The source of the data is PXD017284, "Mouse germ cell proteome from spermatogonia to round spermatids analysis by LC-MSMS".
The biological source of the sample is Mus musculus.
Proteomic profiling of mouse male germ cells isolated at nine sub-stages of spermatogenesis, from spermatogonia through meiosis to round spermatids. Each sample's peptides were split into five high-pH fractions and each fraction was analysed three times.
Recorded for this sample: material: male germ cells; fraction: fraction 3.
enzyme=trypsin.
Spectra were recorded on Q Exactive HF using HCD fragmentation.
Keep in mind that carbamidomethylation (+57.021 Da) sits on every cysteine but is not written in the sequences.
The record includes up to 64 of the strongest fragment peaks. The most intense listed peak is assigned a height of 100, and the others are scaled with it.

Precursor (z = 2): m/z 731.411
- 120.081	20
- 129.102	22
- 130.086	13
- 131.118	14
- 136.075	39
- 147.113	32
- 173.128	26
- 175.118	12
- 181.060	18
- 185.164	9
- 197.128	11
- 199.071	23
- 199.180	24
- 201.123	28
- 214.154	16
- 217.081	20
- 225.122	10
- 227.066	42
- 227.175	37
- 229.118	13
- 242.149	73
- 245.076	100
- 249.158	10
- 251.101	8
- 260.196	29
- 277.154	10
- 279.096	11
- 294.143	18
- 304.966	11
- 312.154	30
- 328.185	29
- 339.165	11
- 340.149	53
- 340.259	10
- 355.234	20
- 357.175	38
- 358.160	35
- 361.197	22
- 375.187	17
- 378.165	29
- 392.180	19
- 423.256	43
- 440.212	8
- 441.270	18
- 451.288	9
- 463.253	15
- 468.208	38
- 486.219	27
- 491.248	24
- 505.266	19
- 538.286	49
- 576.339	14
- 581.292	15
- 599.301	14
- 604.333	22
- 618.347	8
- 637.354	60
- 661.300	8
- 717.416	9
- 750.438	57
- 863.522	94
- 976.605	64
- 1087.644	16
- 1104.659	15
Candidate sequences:
  EDLQILIVDYLK (99%)
Mods: none; Monoisotopic mass: 1460.8126 Da; Backbone bonds with an ion: 10 of 11; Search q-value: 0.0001; Taxon: Mus musculus; Precursor neutral mass: 1460.807 Da; Order not shown by the fragments: E1-D2
Fragment annotation: 129.10 y1-H2O, 130.09 y1-NH3, 136.08 immonium Y, 147.11 y1, 199.18 IL-CO internal, 201.12 DL-CO internal, 214.15 LQ-CO internal, 217.08 a2, 227.07 b2-H2O, 227.18 IL internal, 229.12 DL internal, 242.15 LQ internal, 245.08 b2, 249.16 YL-CO internal, 251.10 DY-CO internal, 260.20 y2, 277.15 YL internal, 279.10 DY internal, 328.19 IVD internal, 340.15 b3-H2O, 340.26 ILI internal, 355.23 LQI internal, 357.18 DLQ internal, 358.16 b3, 378.17 VDY internal, 392.18 DYL internal, 423.26 y3, 441.27 LIVD internal, 468.21 b4-H2O, 486.22 b4, 491.25 IVDY internal, 538.29 y4, 581.29 b5-H2O, 599.30 b5, 637.35 y5, 750.44 y6, 863.52 y7, 976.61 y8, 1087.64 y9-NH3, 1104.66 y9